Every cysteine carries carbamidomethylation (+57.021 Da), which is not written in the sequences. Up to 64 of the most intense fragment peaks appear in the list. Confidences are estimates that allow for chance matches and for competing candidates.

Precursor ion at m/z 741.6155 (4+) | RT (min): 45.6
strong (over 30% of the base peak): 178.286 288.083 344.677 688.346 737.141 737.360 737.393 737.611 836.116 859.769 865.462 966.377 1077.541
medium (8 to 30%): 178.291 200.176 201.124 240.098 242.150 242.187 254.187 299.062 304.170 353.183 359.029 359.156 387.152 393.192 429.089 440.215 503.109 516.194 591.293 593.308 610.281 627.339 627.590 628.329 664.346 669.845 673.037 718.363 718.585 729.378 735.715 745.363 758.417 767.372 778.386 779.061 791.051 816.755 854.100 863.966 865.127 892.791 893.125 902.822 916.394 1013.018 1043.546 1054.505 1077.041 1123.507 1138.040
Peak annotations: 859.77: y22+++, 288.08: b3, 737.36: precursor-NH3++++, 737.61: precursor-NH3++++ 13C, 816.76: y21+++, 1054.51: y18++, 779.06: y20+++, 593.31: y5, 610.28: y11-NH3++, 387.15: b4, 1123.51: y10, 393.19: y3, 767.37: b20+++, 516.19: b5, 359.16: a4, 778.39: y7, 664.35: y6, 892.79: y23+++, 669.85: y23++++, 791.05: b21+++
Suggested sequence: DGDVEIVKPQHVICHLTDENASISMR [highly likely]
Mods: only the fixed ones
Elemental formula: C124H203N37O43S2
Calculated monoisotopic mass: 2962.4277 Da
Mass error: +1.8 ppm
Cleavages seen: 10 of 25
Protein match: DNA-directed RNA polymerase subunit alpha (rpoA, P0A7Z6)
Residues: 118-143
Protein's organism: Escherichia coli
Order taken from the database: D1-D3, V7-K8, P9-L16, T17-E19, S22-I23, S24-R26

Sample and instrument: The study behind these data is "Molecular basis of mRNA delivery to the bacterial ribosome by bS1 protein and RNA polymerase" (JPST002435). Taxon: Escherichia coli. The sample: fraction: peptide SEC fraction 7. Peptides were generated by digestion with trypsin. Mass spectrometer: Orbitrap Fusion Lumos. Fragmentation method: HCD.